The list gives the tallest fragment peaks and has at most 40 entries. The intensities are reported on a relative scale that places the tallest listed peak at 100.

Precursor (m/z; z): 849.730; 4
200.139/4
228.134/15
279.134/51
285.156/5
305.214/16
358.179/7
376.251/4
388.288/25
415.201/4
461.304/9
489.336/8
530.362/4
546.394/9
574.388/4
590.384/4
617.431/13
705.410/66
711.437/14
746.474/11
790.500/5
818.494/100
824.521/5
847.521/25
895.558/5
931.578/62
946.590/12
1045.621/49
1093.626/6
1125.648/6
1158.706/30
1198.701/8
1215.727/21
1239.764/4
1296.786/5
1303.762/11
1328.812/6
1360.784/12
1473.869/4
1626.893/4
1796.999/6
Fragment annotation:
m/z 200.139: internal IN-CO
m/z 228.134: internal IN
m/z 279.134: y2
m/z 285.156: internal NIG
m/z 305.214: intact tag
m/z 358.179: internal PLM(+15.99)
m/z 376.251: b1
m/z 415.201: internal GPLM(+15.99)
m/z 489.336: b2
m/z 530.362: internal K(+304.21)P
m/z 546.394: internal LK(+304.21)
m/z 590.384: b3
m/z 617.431: internal ALK(+304.21)
m/z 705.410: b4
m/z 711.437: y3
m/z 746.474: internal EALK(+304.21)
m/z 790.500: a5
m/z 818.494: b5
m/z 824.521: y4
m/z 895.558: y5
m/z 931.578: b6
m/z 1045.621: b7
m/z 1125.648: y7
m/z 1158.706: b8
m/z 1198.701: b9-NH3
m/z 1215.727: b9
m/z 1328.812: b10
m/z 1626.893: b14-H2O
m/z 1796.999: b16-H2O
Peptide call: (+304.21)-AITDIINIGIGGSDLGPLM(+15.99)VTEALK(+304.21)PY
P(correct): 0.95
Lower-ranked matches: none
Modifications: a TMTpro tag on the N-terminus, oxidation on M19 and a TMTpro tag on K25 | Calculated mass: 3394.8919 Da | Organism: Rattus norvegicus | Residues whose order the peaks leave open: G11-V20, T21-E22, P26-Y27

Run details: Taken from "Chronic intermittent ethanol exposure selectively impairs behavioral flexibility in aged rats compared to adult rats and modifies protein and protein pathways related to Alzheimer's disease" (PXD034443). Species sampled: Rattus norvegicus. Experimental condition: material: hippocampus; time: aged (70 weeks old at start); tmt mix: ethanol gavage and water gavage rats; fraction: 13. Peptides were generated by digestion with trypsin. Data acquired on Q Exactive HF.